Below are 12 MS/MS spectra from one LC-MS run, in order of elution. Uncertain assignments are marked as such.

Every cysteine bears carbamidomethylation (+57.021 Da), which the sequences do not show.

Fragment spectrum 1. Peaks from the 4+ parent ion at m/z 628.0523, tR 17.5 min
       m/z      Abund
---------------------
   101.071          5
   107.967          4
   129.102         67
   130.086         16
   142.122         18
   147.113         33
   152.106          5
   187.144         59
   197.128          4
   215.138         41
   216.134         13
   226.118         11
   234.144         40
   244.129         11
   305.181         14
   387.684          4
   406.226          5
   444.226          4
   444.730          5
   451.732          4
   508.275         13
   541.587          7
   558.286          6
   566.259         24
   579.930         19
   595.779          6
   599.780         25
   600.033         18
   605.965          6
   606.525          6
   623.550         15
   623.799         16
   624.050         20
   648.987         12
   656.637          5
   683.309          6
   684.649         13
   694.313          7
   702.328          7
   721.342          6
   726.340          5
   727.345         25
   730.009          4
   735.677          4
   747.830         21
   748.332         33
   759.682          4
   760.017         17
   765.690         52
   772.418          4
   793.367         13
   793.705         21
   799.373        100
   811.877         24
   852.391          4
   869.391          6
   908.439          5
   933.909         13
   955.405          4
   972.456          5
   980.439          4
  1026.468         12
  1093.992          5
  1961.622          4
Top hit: ITDKGKEDKENRDQSAQCTASK (secure, 99%)
Precursor neutral mass: 2508.180 Da
Ions assigned: 101.071 immonium Q | 129.102 y1-H2O | 130.086 y1-NH3 | 147.113 y1 | 187.144 a2 | 197.128 b2-H2O | 215.138 b2 | 216.134 y2-H2O | 234.144 y2 | 244.129 internal-DK | 305.181 y3 | 406.226 y4 | 444.226 b8++ | 508.275 b9++ | 541.587 y14+++ | 566.259 y5 | 579.930 y15+++ | 599.780 y21++++ | 600.033 y21++++ isotope | 605.965 b16+++ | 623.550 precursor-H2O++++ | 623.799 precursor-NH3++++ | 624.050 precursor-NH3++++ isotope | 683.309 y12++ | 684.649 y18+++ | 694.313 y6 | 727.345 y19+++ | 735.677 b19+++ | 747.830 y13++ | 748.332 y7-NH3 | 765.690 y20+++ | 772.418 b7 | 799.373 y21+++ | 811.877 y14++ | 852.391 y8 | 869.391 y15++ | 908.439 b16++ | 933.909 y16++ | 980.439 y9 | 1026.468 y18++ | 1093.992 b19-H2O++

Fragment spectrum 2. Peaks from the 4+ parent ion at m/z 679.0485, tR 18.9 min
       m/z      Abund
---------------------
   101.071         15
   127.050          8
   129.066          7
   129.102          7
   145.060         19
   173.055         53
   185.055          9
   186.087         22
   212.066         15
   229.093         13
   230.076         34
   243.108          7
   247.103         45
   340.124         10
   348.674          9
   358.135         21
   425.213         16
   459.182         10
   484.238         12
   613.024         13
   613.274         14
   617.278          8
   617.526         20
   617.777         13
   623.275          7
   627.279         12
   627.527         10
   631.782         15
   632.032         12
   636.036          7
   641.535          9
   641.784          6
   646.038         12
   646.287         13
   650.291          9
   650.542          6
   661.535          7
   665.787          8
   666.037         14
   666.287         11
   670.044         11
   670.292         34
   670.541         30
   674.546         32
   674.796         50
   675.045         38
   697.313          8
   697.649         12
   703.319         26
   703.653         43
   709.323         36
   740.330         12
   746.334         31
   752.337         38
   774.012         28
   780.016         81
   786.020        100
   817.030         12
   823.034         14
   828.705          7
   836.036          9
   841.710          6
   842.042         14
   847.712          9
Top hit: DGGQTESNEEGKENRDRDRDYSR (probable, 90%)
Precursor neutral mass: 2712.165 Da
Ions assigned: 101.071 immonium Q | 145.060 a2 | 173.055 b2 | 212.066 b3-H2O | 230.076 b3 | 243.108 internal-GGQ | 340.124 b4-H2O | 348.674 y5++ | 358.135 b4 | 425.213 y3 | 459.182 b5 | 484.238 y7++ | 636.036 y21++++ | 650.291 y22++++ | 650.542 y22++++ isotope | 674.546 precursor-H2O++++ | 674.796 precursor-NH3++++ | 675.045 precursor-NH3++++ isotope | 709.323 y17+++ | 752.337 y18+++ | 786.020 y19+++ | 828.705 y20+++ | 847.712 y21+++

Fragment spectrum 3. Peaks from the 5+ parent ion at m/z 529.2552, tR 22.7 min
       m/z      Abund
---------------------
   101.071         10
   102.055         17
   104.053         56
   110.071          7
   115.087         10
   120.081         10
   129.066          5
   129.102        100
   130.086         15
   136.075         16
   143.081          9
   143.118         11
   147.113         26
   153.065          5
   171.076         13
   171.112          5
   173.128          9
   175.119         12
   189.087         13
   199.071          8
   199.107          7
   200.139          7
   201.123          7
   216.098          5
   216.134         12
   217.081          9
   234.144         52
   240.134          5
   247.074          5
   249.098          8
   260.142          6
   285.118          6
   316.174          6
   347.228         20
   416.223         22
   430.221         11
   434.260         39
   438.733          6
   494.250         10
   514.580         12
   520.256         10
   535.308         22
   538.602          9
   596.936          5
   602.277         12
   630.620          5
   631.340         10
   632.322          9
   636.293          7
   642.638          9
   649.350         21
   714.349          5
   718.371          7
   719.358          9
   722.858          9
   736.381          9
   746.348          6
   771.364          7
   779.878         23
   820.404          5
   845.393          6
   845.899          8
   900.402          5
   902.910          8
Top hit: MKKEDNIQAKEENMDTSNTSISK with an M+1 precursor (probable, 90%)
Precursor neutral mass: 2641.240 Da (M+1 peak)
Ions assigned: 101.071 immonium Q | 102.055 immonium E | 104.053 immonium M | 129.102 y1-H2O | 130.086 b3+++ | 147.113 y1 | 171.076 internal-TS-H2O | 173.128 internal-SI-CO | 189.087 internal-TS | 199.071 internal-DT-H2O | 200.139 internal-AK | 201.123 internal-SI | 216.098 internal-NT | 216.134 y2-H2O | 217.081 internal-DT | 234.144 y2 | 247.074 internal-MD | 260.142 b2 | 316.174 y6-H2O++ | 347.228 y3 | 430.221 b7++ | 434.260 y4 | 494.250 b8++ | 520.256 b13+++ | 535.308 y5 | 602.277 b15+++ | 631.340 y6-H2O | 632.322 y6-NH3 | 649.350 y6 | 714.349 b12-NH3++ | 718.371 y7-H2O | 719.358 y7-NH3 | 722.858 b12++ | 736.381 y7 | 746.348 b6 | 771.364 b13-NH3++ | 779.878 b13++ | 820.404 y8-NH3 | 845.393 b14++ | 845.899 b14++ isotope | 902.910 b15++

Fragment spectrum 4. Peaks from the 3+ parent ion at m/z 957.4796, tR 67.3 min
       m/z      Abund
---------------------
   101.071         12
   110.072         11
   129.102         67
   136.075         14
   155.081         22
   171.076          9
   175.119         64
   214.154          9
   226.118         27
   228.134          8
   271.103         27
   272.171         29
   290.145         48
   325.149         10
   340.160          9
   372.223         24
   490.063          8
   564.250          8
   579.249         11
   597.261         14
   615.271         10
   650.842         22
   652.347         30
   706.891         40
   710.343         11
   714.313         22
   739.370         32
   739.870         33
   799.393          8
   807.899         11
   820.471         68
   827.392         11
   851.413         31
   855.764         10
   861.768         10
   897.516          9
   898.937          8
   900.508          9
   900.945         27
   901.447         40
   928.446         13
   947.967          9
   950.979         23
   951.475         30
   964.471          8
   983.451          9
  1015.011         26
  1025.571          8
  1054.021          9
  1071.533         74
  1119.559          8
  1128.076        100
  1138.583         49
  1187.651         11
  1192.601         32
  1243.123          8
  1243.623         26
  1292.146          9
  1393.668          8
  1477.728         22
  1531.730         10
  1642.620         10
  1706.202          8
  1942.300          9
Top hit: GSSGPTQINQVVSHPNQPLTITAHDDR with an M+1 precursor (probable, 90%)
Precursor neutral mass: 2869.417 Da (M+1 peak)
Ions assigned: 101.071 immonium Q | 110.072 immonium H | 155.081 internal-GP | 175.119 y1 | 226.118 internal-QP | 228.134 internal-IN | 271.103 b4-H2O | 290.145 y2 | 340.160 internal-PNQ | 597.261 b7-H2O | 615.271 b7 | 710.343 b8-H2O | 714.313 y6 | 739.370 y13++ | 739.870 y13++ isotope | 799.393 y14-NH3++ | 807.899 y14++ | 827.392 y7 | 851.413 y15++ | 900.945 y16++ | 901.447 y16++ isotope | 928.446 y8 | 951.475 precursor-NH3+++ | 1071.533 y19++ | 1119.559 y20-NH3++ | 1128.076 y20++ | 1138.583 y10 | 1477.728 y13

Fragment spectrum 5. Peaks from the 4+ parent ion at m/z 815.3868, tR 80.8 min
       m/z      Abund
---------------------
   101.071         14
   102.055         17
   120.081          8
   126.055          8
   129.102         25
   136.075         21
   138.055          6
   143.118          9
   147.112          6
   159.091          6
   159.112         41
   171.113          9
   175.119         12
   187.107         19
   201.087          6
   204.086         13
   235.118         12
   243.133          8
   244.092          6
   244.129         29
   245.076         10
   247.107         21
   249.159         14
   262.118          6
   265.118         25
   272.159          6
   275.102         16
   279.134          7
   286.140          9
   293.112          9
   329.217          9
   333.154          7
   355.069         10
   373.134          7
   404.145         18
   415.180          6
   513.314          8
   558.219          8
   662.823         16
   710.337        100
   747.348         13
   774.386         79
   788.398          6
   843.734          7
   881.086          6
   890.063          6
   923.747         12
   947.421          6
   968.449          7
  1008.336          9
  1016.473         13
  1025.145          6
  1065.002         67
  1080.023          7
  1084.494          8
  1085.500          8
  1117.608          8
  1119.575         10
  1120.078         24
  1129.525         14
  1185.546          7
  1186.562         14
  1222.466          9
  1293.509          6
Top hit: SVGLDEQSALEPPACEHLPRPPTETPCNR with an M+1 precursor (uncertain, 60%) / SVGLDEQ(+0.98)SALEPPACEHLPRPPTETPCNR (outside chance, 25%)
Deamidation and a 13C precursor both add about 1 Da.
Precursor neutral mass: 3257.518 Da (M+1 peak)
Ions assigned under the best match: 101.071 immonium Q | 102.055 immonium E | 159.112 a2 | 175.119 y1 | 187.107 b2 | 244.129 b3 | 272.159 internal-SAL | 286.140 internal-GLD | 373.134 internal-DEQ | 415.180 internal-GLDE | 662.823 y11++ | 710.337 y18+++ | 843.734 y22+++ | 1016.473 y17++ | 1065.002 y18++ | 1129.525 b11

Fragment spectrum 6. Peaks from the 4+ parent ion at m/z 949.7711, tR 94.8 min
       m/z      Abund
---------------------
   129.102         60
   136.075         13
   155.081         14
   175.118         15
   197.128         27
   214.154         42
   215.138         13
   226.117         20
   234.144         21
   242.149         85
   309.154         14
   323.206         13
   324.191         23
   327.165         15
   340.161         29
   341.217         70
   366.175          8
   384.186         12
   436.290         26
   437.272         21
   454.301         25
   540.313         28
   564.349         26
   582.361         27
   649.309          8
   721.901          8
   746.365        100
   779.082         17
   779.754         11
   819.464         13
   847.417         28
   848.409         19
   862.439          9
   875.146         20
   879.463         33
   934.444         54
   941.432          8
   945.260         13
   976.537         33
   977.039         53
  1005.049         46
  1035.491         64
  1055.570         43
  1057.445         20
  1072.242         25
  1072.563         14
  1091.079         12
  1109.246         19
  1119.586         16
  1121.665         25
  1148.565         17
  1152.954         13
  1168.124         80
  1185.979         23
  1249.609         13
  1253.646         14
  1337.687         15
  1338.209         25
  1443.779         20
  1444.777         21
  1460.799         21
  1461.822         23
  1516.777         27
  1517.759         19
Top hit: QLVLQPVKGSAPAGNPGATGPPLKPAVTLTSTPTQGESK with an M+1 precursor (probable, 85%) / QLVLQPVKGSAPAGN(+0.98)PGATGPPLKPAVTLTSTPTQGESK (outside chance, 5%)
Deamidation and a 13C precursor both add about 1 Da.
Precursor neutral mass: 3795.055 Da (M+1 peak)
Ions assigned under the best match: 129.102 y1-H2O | 155.081 internal-PG | 197.128 internal-PV | 214.154 a2 | 215.138 internal-TL | 226.117 internal-QP | 234.144 y2 | 242.149 b2 | 309.154 internal-PTQ-H2O | 323.206 b3-H2O | 324.191 b3-NH3 | 327.165 internal-PTQ | 340.161 internal-PAGN | 341.217 b3 | 384.186 internal-PTQG | 436.290 b4-H2O | 437.272 b4-NH3 | 454.301 b4 | 540.313 internal-PVKGSA | 564.349 b5-H2O | 582.361 b5 | 649.309 y6 | 721.901 b15-H2O++ | 746.365 y7 | 779.082 y24+++ | 847.417 y8 | 934.444 y9 | 945.260 precursor-NH3++++ | 976.537 y19++ | 977.039 y19++ isotope | 1005.049 y20++ | 1035.491 y10 | 1055.570 y21++ | 1091.079 y22++ | 1119.586 y23++ | 1121.665 b11 | 1148.565 y11 | 1168.124 y24++ | 1249.609 y12 | 1253.646 y26++ | 1337.687 y28++ | 1443.779 b15-NH3 | 1444.777 b15-NH3 isotope | 1460.799 b15 | 1516.777 y15

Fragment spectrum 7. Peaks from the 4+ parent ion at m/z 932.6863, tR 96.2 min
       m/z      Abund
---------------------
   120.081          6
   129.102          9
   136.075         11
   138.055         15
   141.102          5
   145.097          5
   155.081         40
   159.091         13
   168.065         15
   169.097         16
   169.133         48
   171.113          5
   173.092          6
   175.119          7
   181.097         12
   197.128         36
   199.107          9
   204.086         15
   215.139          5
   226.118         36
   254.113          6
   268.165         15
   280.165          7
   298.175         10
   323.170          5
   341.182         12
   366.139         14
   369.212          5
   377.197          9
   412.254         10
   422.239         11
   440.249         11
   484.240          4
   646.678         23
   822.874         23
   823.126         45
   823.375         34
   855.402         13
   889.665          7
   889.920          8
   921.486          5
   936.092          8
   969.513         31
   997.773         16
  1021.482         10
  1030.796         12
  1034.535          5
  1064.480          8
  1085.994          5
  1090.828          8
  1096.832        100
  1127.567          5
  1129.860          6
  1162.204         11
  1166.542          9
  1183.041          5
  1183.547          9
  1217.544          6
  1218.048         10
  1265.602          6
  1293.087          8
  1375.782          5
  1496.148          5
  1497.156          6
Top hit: ATAPVPTVGEGYGYGHESELSQASAAARN(+0.98)SLYDMAR (favoured, 75%) / ATAPVPTVGEGYGYGHESELSQ(+0.98)ASAAARNSLYDMAR (outside chance, 15%)
Positional isomers that this scan does not fully resolve.
Precursor neutral mass: 3726.716 Da
Ions assigned under the best match: 136.075 immonium Y | 145.097 a2 | 155.081 b2-H2O | 173.092 b2 | 175.119 y1 | 226.118 b3-H2O | 268.165 internal-APV | 280.165 internal-VPT-H2O | 298.175 internal-VPT | 323.170 b4-H2O | 341.182 b4 | 369.212 internal-TAPV | 377.197 y3 | 412.254 a5 | 422.239 b5-H2O | 440.249 b5 | 484.240 internal-PTVGE | 855.402 y7 | 889.665 y34++++ | 889.920 y34++++ isotope | 997.773 y28+++ | 1021.482 y19++ | 1030.796 y29+++ | 1064.480 y30+++ | 1085.994 y20++ | 1096.832 y31+++ | 1129.860 y32+++ | 1162.204 y33+++ | 1183.041 y22++ | 1183.547 y22++ isotope | 1293.087 y24++ | 1496.148 y28++

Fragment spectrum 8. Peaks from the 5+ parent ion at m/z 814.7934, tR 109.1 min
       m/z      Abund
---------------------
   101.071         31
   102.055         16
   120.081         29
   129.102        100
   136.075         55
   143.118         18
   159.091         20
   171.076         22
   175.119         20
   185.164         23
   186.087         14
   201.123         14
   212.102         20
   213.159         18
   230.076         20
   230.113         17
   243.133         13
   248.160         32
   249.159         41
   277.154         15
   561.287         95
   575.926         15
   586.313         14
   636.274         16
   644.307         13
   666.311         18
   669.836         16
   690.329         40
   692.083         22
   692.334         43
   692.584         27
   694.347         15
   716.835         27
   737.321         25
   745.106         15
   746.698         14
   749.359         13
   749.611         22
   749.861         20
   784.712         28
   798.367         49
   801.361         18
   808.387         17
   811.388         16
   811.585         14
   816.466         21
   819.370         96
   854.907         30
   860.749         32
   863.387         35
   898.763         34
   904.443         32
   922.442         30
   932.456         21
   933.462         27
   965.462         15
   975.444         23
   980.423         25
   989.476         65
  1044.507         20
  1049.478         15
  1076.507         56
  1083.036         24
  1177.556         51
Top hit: KVDLETLKEDSEFTKVEMDNLDNAQTSGIEEPSETK (probable, 90%)
Precursor neutral mass: 4068.931 Da
Ions assigned: 101.071 immonium Q | 102.055 immonium E | 120.081 immonium F | 129.102 y1-H2O | 248.160 y2 | 561.287 y5 | 586.313 b10++ | 644.307 y12-H2O++ | 690.329 y6 | 694.347 b12++ | 746.698 b19+++ | 784.712 b20+++ | 801.361 y7-H2O | 811.388 precursor-NH3^5 | 811.585 precursor-NH3^5 isotope | 819.370 y7 | 860.749 b22+++ | 898.763 b23+++ | 922.442 b24+++ | 932.456 y8 | 989.476 y9 | 1076.507 y10 | 1177.556 y11

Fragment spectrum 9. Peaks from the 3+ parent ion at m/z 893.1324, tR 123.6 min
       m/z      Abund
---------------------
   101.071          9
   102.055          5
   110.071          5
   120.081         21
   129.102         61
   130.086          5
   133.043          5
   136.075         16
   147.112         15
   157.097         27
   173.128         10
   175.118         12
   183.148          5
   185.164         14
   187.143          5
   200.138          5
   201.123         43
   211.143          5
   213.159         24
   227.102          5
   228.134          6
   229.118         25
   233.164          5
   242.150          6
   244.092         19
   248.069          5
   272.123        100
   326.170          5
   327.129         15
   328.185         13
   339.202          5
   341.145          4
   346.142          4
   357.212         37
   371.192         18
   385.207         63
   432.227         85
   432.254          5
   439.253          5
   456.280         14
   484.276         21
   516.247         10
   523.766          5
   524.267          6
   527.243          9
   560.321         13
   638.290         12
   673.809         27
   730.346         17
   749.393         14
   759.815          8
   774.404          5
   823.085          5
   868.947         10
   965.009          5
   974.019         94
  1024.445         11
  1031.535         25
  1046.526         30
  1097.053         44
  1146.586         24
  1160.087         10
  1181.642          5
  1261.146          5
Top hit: GVDIVMDPLGGSDTAKGYNLLKPMGK with an M+1 precursor (probable, 90%)
Precursor neutral mass: 2676.375 Da (M+1 peak)
Ions assigned: 129.102 a2 | 130.086 y1-NH3 | 136.075 immonium Y | 147.112 y1 | 157.097 b2 | 183.148 internal-PL-CO | 185.164 internal-IV-CO | 200.138 internal-AK | 201.123 internal-DI-CO | 211.143 internal-PL | 213.159 internal-IV | 228.134 internal-NL | 229.118 internal-DI | 272.123 b3 | 326.170 internal-DPL | 328.185 internal-VDI | 346.142 internal-VMD | 357.212 a4 | 385.207 b4 | 432.227 y4 | 456.280 a5 | 484.276 b5 | 527.243 internal-PLGGSD | 560.321 y5 | 730.346 b7 | 868.947 y17++ | 965.009 y19-H2O++ | 974.019 y19++ | 1031.535 y20++ | 1097.053 y21++ | 1146.586 y22++

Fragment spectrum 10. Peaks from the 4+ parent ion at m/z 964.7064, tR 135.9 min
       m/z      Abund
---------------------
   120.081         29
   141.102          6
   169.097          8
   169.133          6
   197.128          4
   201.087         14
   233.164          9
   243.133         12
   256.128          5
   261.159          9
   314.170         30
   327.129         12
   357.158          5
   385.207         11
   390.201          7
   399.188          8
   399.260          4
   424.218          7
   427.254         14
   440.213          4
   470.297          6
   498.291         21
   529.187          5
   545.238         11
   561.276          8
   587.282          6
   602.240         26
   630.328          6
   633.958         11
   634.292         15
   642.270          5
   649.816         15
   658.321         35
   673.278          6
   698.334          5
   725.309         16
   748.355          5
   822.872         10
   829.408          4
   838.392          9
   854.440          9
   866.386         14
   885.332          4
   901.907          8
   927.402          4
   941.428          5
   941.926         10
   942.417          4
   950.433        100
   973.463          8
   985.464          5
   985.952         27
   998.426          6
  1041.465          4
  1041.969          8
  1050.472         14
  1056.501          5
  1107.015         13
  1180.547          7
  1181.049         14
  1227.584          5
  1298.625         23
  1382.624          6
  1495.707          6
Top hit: AEILACPVSDPNDLFLEAPASGSSDPLDFQHHNYK with an M+1 precursor (probable, 90%)
Precursor neutral mass: 3854.796 Da (M+1 peak)
Ions assigned: 120.081 immonium F | 141.102 internal-AP-CO | 169.097 internal-AP | 169.133 internal-PV-CO | 197.128 internal-PV | 201.087 b2 | 233.164 internal-LF-CO | 243.133 internal-EI | 256.128 internal-PAS | 261.159 internal-LF | 314.170 b3 | 327.129 internal-DPN | 357.158 internal-CPV | 390.201 internal-FLE | 399.188 internal-PVSD | 399.260 a4 | 424.218 y3 | 427.254 b4 | 440.213 internal-PNDL | 470.297 a5 | 498.291 b5 | 561.276 y4 | 587.282 internal-PNDLF | 630.328 a6 | 633.958 y17+++ | 634.292 y17+++ isotope | 649.816 y10++ | 658.321 b6 | 698.334 y5 | 822.872 y14++ | 854.440 b8 | 866.386 y15++ | 901.907 y16++ | 941.428 y17-H2O++ | 941.926 y17-NH3++ | 950.433 y17++ | 973.463 y7 | 985.952 y18++ | 1041.465 y19-H2O++ | 1041.969 y19-H2O++ isotope | 1050.472 y19++ | 1056.501 b10 | 1107.015 y20++ | 1180.547 y21++ | 1181.049 y21++ isotope | 1298.625 y10 | 1382.624 b13 | 1495.707 b14

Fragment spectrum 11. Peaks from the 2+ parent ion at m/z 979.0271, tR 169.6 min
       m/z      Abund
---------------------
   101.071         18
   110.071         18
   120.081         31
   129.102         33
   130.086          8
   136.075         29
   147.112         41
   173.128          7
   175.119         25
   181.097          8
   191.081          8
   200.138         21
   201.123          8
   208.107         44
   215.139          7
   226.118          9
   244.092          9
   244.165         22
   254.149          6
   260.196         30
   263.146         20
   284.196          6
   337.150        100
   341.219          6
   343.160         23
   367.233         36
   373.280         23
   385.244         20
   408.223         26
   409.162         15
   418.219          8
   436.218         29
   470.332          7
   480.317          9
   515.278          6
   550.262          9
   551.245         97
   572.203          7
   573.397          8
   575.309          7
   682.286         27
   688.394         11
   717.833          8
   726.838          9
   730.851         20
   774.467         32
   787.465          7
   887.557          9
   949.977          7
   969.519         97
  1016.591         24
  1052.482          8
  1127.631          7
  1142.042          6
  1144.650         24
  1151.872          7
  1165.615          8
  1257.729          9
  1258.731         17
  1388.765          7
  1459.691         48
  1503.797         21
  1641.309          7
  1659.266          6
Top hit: QPQVDMLQEISNSLLIK with an M+1 precursor (probable, 90%)
Precursor neutral mass: 1956.040 Da (M+1 peak)
Ions assigned: 101.071 a1 | 129.102 y1-H2O | 130.086 y1-NH3 | 147.112 y1 | 173.128 internal-IS-CO | 201.123 internal-IS | 208.107 b2-H2O | 226.118 b2 | 260.196 y2 | 337.150 b3-NH3 | 343.160 internal-QVD | 373.280 y3 | 436.218 b4-NH3 | 550.262 b5-H2O | 551.245 b5-NH3 | 573.397 y5 | 682.286 b6-NH3 | 774.467 y7 | 887.557 y8 | 969.519 precursor-H2O++ | 1016.591 y9 | 1052.482 b9-NH3 | 1127.631 y10-NH3 | 1144.650 y10 | 1257.729 y11 | 1258.731 y11 isotope | 1388.765 y12 | 1503.797 y13

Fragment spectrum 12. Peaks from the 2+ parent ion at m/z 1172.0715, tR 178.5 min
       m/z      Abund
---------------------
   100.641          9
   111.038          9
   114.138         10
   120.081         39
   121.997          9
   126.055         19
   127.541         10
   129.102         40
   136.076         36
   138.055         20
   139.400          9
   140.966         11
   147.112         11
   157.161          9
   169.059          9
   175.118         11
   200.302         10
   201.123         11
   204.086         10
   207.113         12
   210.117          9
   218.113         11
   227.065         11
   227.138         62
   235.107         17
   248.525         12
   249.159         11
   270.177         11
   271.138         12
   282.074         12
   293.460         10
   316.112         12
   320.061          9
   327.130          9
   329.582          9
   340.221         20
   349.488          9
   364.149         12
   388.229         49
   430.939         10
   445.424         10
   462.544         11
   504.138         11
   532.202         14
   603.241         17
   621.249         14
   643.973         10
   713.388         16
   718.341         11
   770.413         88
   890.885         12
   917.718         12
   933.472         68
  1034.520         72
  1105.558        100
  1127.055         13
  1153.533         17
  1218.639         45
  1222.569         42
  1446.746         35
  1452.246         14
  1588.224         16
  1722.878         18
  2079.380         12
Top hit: SFEADAFQDLLATYGPLDNVR with an M+1 precursor (probable, 90%)
Precursor neutral mass: 2342.128 Da (M+1 peak)
Ions assigned: 120.081 immonium F | 136.076 immonium Y | 175.118 y1 | 207.113 a2 | 235.107 b2 | 316.112 internal-EAD | 364.149 b3 | 388.229 y3 | 532.202 b5-H2O | 603.241 b6-H2O | 621.249 b6 | 713.388 y6 | 770.413 y7 | 933.472 y8 | 1034.520 y9 | 1105.558 y10 | 1218.639 y11 | 1446.746 y13

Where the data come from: Organism(s): Homo sapiens. Conditions of this sample: method: strong cation exchange fractionation; extract: strong cation exchange peptide fraction; fraction: SCX fraction 5. Proteins were cut into peptides with trypsin. The method of fragmentation was HCD.